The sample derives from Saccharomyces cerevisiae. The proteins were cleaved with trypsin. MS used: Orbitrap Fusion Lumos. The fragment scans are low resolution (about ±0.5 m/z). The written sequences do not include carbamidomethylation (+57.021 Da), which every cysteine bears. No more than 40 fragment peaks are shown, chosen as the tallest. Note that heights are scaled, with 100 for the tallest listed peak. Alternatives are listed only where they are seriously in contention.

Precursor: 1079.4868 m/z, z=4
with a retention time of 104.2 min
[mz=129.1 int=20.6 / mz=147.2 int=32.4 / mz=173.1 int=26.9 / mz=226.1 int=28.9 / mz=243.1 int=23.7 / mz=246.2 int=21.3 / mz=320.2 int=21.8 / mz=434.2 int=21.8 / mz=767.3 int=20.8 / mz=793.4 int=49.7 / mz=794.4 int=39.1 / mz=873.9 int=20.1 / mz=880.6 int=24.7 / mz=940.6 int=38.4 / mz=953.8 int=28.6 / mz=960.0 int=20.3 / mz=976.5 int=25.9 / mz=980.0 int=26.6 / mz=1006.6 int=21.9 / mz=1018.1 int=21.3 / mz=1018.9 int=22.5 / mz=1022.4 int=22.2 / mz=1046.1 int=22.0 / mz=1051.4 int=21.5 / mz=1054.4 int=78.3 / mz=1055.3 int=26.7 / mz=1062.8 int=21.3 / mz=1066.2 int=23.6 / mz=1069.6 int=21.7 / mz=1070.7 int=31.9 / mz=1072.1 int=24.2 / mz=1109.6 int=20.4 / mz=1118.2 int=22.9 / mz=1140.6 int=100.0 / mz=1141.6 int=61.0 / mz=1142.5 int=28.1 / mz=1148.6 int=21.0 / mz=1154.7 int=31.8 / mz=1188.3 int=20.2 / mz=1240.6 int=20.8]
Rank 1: STNQS[Phospho]NENDQSSLSQHNEKPGSAQFEHIAEFPFDSTVK [speculative]; S[Phospho]TNQSNENDQSSLSQHNEKPGSAQFEHIAEFPFDSTVK [speculative]; ST[Phospho]NQSNENDQSSLSQHNEKPGSAQFEHIAEFPFDSTVK [speculative]; STNQSNENDQSSLS[Phospho]QHNEKPGSAQFEHIAEFPFDSTVK [speculative]
The doubt is over which residue is modified.
Peak identities (first sequence): 129.1 y1-18 | 147.2 y1 | 246.2 y2 | 434.2 y4 | 793.4 y7 | 940.6 y8 | 1069.6 y9 | 1118.2 y20^2+ | 1140.6 y10 | 1141.6 y10 isotope